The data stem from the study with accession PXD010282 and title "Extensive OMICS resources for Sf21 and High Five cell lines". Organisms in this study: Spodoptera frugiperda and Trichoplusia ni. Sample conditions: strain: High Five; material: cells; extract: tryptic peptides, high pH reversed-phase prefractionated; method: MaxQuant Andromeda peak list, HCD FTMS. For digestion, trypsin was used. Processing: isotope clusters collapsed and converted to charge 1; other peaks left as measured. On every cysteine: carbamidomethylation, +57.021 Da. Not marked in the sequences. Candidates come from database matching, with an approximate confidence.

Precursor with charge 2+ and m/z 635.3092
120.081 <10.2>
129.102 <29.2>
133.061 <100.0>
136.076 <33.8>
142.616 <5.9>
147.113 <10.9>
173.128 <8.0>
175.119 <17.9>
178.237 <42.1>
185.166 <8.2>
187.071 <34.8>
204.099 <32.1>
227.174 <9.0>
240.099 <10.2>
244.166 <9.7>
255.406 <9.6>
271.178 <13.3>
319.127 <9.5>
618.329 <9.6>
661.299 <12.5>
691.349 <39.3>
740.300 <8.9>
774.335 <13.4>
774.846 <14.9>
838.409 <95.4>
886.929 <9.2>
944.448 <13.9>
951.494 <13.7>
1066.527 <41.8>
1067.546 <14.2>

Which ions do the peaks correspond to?
y1 133.061; y2 204.099; y3 319.127; b3 271.178; b6 691.349; b7 838.409; b8 951.494; b9 1066.527; y2-NH3 187.071; imm F 120.081; imm Y 136.076

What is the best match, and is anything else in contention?
KAAQEYFIDAN (confidence 99%)

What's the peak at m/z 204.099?
Ion y2 is the peak at m/z 204.099: the last 2 residues (AN), charge 1+.

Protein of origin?
thioredoxin-dependent peroxiredoxin (SFRICE_011143, A0A2H1VCM4, Spodoptera frugiperda), residues 343 to 353; the same sequence is also encoded elsewhere (other genes: 2).

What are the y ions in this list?
y1, y2 and y3.